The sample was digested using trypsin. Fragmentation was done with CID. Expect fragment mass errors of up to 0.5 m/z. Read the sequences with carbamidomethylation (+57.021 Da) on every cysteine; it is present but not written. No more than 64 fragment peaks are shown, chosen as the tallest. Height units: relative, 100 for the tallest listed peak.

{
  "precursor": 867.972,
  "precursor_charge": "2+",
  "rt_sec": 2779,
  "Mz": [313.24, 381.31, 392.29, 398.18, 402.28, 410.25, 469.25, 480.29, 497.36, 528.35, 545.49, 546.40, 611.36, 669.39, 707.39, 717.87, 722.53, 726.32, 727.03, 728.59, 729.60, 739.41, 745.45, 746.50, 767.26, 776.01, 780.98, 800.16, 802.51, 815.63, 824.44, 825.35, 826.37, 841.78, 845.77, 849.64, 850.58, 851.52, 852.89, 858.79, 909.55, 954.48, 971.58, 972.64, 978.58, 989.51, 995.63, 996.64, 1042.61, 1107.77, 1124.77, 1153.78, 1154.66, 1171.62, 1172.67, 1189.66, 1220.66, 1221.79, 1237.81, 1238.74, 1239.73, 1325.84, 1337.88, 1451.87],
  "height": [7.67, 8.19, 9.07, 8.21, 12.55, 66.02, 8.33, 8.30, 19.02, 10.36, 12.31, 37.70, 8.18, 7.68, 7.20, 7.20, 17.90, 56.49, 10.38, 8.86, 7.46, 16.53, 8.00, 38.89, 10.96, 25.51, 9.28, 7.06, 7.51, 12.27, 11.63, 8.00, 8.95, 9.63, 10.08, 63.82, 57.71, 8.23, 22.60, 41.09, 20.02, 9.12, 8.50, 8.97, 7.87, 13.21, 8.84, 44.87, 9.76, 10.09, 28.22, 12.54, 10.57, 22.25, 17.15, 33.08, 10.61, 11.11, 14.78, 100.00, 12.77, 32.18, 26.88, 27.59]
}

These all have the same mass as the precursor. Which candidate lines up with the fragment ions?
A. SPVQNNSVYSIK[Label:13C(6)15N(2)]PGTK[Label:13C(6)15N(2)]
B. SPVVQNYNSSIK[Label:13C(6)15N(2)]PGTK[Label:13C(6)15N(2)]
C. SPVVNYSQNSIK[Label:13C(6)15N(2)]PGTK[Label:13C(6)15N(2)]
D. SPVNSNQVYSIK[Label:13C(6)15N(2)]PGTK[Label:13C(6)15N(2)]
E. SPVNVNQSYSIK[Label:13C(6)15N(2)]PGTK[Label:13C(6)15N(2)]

Pick E, SPVNVNQSYSIK[Label:13C(6)15N(2)]PGTK[Label:13C(6)15N(2)]. b and y ions with a match: 14 for A, 11 for B, 13 for C, 17 for D and 22 for E.

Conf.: 0.99
Assigned peaks: 1238.74 [y11], 410.25 [y4], 726.32 [y13++], 996.64 [y9], 858.79 [precursor-H2O++], 746.50 [y7], 546.40 [y5], 1189.66 [b11], 1325.84 [b12], 1124.77 [y10], 1451.87 [y13], 1337.88 [y12], 776.01 [y14++], 1171.62 [b11-H2O], 909.55 [y8], 497.36 [b5], 722.53 [b7-NH3], 739.41 [b7], 989.51 [b9], 1239.73 [y11 M+1], 815.63 [y15-H2O++], 824.44 [y15++], 528.35 [y5-H2O], 392.29 [y4-H2O], 826.37 [b8], 728.59 [y7-H2O], 971.58 [b9-H2O], 469.25 [a5], 480.29 [b5-NH3], 398.18 [b4], 381.31 [b4-NH3], 611.36 [b6], 978.58 [y9-H2O], 669.39 [y12++], 313.24 [y3]